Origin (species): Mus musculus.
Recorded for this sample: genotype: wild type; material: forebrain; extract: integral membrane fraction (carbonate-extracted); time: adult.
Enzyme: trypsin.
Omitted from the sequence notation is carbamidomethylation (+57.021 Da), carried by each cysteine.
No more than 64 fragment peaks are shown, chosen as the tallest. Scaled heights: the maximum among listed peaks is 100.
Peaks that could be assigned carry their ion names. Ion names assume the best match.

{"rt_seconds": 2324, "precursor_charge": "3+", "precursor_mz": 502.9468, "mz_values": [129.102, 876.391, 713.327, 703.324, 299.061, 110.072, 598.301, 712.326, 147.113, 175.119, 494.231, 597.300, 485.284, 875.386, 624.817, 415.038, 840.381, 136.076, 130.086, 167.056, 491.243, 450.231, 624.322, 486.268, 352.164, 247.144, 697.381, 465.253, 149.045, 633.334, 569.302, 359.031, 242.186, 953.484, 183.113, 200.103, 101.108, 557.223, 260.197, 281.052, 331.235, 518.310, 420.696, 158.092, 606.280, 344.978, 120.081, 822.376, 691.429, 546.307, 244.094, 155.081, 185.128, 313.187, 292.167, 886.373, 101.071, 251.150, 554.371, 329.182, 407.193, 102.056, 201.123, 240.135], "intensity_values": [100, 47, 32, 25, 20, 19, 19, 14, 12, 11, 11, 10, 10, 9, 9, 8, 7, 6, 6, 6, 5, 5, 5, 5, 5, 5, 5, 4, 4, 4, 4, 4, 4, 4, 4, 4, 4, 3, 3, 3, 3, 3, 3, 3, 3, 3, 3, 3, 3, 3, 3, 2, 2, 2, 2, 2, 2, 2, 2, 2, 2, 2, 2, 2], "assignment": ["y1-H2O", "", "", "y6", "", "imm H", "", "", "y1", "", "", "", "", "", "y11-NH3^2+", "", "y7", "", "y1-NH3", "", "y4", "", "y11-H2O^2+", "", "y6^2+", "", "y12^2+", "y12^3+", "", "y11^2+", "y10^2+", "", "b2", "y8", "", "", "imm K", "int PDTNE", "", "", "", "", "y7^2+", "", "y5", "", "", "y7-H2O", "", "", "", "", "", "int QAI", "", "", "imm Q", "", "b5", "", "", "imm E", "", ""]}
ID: IKQAILHPDTNEK (confidence 99%)
Monoisotopic mass: 1505.8202 Da
Precursor mass error: -1.1 ppm
Explained intensity: 46%
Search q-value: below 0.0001
Protein: Sideroflexin-5 (Sfxn5, Q925N0)
Taxon: Mus musculus
Measured neutral mass: 1505.819 Da
Probable co-eluting peptide: KYDFTSSR (2+, m/z 502.25): y1 175.119, b2 292.167, b3 407.193, y4 450.231, y5 597.300, y6 712.326, y7 875.386